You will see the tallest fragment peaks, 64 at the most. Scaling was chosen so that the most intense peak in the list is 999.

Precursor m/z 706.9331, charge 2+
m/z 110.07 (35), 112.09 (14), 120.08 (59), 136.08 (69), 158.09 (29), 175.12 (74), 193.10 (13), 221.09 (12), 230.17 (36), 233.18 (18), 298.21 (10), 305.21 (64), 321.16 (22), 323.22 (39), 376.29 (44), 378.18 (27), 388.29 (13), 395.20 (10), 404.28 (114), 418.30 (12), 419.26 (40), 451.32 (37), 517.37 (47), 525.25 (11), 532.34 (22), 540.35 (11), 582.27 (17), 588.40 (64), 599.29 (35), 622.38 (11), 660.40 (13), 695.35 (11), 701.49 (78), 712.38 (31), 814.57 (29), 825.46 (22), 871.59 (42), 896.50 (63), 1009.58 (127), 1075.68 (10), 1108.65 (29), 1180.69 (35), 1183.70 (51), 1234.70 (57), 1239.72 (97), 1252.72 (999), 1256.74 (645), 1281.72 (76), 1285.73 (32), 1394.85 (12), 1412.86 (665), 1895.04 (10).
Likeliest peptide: [TMTpro]-VIALLGFGYR (0.99)
Molecular formula: C62[13C]7H110N14[15N]2O15
Calculated monoisotopic mass: 1411.8512 Da
Error: +0.3 ppm
Intensity explained: 43%
Cleavages seen: 9 of 9
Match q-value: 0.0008
Protein's organism: Python bivittatus
Ion assignments: 112.09 [Imm-R-NH3]; 120.08 [Imm-F]; 136.08 [Imm-Y]; 158.09 [y1-NH3]; 175.12 [y1]; 298.21 [int. IAL]; 305.21 [cleaved tag]; 321.16 [y2-NH3]; 376.29 [a1]; 378.18 [y3-NH3]; 395.20 [y3]; 404.28 [b1]; 517.37 [b2]; 525.25 [y4-NH3]; 582.27 [y5-NH3]; 588.40 [b3]; 599.29 [y5]; 695.35 [y6-NH3]; 701.49 [b4]; 712.38 [y6]; 814.57 [b5]; 825.46 [y7]; 871.59 [b6]; 896.50 [y8]; 1009.58 [y9]; 1075.68 [b8]; 1412.86 [precursor]

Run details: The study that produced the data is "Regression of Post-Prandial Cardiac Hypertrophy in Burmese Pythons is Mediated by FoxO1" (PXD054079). Organism: Python bivittatus. Conditions of this sample: material: heart ventricle tissue; mixed: pooled feeding timepoints (TMT multiplex). The proteins had been digested by trypsin. Run on Q Exactive HF-X. Fragment peaks have been charge-reduced to 1+ wherever their charge could be determined.